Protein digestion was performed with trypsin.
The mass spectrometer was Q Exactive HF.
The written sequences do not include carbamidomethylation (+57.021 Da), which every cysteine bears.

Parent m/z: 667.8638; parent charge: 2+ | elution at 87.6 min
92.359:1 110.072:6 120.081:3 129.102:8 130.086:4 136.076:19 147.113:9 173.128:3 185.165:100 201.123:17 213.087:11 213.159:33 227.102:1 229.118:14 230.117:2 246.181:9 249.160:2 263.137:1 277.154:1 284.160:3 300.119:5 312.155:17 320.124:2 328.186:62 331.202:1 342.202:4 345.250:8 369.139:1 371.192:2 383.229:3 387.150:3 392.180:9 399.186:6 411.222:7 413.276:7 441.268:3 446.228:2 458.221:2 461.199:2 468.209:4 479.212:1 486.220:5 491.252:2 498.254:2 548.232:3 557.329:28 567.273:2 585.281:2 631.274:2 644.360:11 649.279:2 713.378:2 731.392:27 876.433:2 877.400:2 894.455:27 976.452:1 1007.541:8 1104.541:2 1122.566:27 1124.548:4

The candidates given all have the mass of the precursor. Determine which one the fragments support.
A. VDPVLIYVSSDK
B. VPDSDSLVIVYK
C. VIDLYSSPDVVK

Result: C, VIDLYSSPDVVK.

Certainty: 99%
Peaks accounted for:
129.102  y1-H2O
130.086  y1-NH3
136.076  immonium Y
147.113  y1
185.165  a2
201.123  ID-CO internal
213.087  PD internal
213.159  b2
229.118  ID internal
246.181  y2
249.160  LY-CO internal
277.154  LY internal
300.119  SPD internal
312.155  PDV internal
328.186  b3
342.202  IDL internal
345.250  y3
387.150  SSPD internal
392.180  DLY internal
399.186  SPDV internal
411.222  PDVV internal
413.276  a4
441.268  b4
479.212  DLYS internal
557.329  y5
644.360  y6
713.378  y7-H2O
731.392  y7
894.455  y8
1007.541  y9
1122.566  y10